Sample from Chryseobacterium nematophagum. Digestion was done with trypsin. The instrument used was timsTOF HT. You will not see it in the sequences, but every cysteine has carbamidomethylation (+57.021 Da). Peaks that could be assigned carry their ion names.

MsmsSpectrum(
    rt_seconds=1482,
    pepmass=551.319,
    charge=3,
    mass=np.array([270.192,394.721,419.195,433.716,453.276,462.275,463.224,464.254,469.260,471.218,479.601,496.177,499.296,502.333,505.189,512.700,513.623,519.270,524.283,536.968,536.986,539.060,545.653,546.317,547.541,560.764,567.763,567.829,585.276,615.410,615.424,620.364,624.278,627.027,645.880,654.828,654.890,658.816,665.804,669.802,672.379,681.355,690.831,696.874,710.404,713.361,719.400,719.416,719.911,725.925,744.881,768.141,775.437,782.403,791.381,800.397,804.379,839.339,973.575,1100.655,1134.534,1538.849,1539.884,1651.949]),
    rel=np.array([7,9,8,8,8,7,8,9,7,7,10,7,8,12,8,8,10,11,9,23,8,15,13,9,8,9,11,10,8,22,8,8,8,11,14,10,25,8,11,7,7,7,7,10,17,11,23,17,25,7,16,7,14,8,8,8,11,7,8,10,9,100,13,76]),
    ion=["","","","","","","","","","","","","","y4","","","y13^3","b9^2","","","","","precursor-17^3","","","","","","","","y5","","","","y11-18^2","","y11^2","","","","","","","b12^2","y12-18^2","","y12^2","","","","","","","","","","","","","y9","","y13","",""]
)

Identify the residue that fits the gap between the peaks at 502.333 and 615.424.
The distance between the peaks is 113.091, which fits the residue mass of leucine or isoleucine (L/I), 113.084.

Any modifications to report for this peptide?
No reportable modification.

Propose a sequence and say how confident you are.
LTEAHKDELINKLK
Reliability: 99%